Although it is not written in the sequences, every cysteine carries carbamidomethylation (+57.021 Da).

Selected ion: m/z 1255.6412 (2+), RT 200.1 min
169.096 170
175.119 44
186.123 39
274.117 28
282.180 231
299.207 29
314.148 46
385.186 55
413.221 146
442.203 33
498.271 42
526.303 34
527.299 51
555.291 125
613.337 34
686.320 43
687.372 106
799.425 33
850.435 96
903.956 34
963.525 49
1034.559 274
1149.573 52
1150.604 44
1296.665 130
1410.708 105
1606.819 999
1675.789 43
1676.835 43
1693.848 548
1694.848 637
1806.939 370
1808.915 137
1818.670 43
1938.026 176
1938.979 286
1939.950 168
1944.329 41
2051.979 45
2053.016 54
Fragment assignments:
m/z 175.119: y1
m/z 687.372: y6
m/z 850.435: y7
m/z 963.525: y8
m/z 1034.559: y9
m/z 1149.573: y10
m/z 1296.665: y11
m/z 1410.708: y12
m/z 1606.819: y14
m/z 1693.848: y15
m/z 1806.939: y16
m/z 903.956: y16++
m/z 1676.835: y15-NH3
m/z 274.117: b3-H2O
m/z 442.203: b5-H2O
m/z 555.291: b6-H2O
m/z 686.320: b7-H2O
m/z 799.425: b8-H2O
m/z 169.096: internal PA
m/z 282.180: internal PAL
m/z 413.221: internal PALM
m/z 526.303: internal PALML
m/z 613.337: internal PALMLS
m/z 1694.848: y15 M+1
Best match: GSFPALMLSPVNFDALYAQEIAR, probability 99%
Modifications: none; Formula: C115H176N28O33S; Share of listed intensity explained: 77%; Cleavages seen: 11 of 22; Source protein: Protein-export protein SecB (secB, Q9HU56); Location: 128-150; Order not shown by the fragments: G1-M7, P10-V11, A18-A22

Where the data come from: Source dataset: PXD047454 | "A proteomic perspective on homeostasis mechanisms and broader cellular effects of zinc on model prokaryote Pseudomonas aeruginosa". Taxonomy: Pseudomonas aeruginosa PAO1. Conditions of this sample: material: cells; medium: M9 minimal medium; time: 16 h (mid-log phase). Proteins were subjected to digestion with trypsin. Which instrument? Q Exactive.